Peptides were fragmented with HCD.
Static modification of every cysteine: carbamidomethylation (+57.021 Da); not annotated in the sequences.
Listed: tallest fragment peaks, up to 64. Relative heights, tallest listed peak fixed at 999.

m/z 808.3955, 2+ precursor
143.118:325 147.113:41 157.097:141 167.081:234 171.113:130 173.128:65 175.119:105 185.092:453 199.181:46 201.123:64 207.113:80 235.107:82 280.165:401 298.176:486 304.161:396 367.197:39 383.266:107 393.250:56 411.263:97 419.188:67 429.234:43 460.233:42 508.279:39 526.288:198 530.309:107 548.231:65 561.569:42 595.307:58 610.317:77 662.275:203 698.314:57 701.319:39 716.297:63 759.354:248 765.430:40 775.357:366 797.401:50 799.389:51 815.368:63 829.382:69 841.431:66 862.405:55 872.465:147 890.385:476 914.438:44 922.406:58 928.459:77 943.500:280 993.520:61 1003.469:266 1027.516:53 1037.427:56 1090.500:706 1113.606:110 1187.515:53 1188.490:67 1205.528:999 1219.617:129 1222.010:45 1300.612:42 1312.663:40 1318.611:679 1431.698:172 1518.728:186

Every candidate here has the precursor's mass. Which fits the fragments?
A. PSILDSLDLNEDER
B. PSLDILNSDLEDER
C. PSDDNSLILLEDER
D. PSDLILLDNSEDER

A fits best.

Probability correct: 99%
Peak labels: 157.097 -> a2, 167.081 -> b2-H2O, 173.128 -> internal-SI-CO, 175.119 -> y1, 185.092 -> b2, 201.123 -> internal-SI, 280.165 -> b3-H2O, 298.176 -> b3, 304.161 -> y2, 383.266 -> a4, 393.250 -> b4-H2O, 411.263 -> b4, 419.188 -> y3, 429.234 -> internal-SILD, 508.279 -> b5-H2O, 526.288 -> b5, 548.231 -> y4, 595.307 -> b6-H2O, 662.275 -> y5, 775.357 -> y6, 799.389 -> precursor-H2O^2, 841.431 -> b8, 890.385 -> y7, 1003.469 -> y8, 1090.500 -> y9, 1187.515 -> y10-H2O, 1205.528 -> y10, 1300.612 -> y11-H2O, 1318.611 -> y11, 1431.698 -> y12, 1518.728 -> y13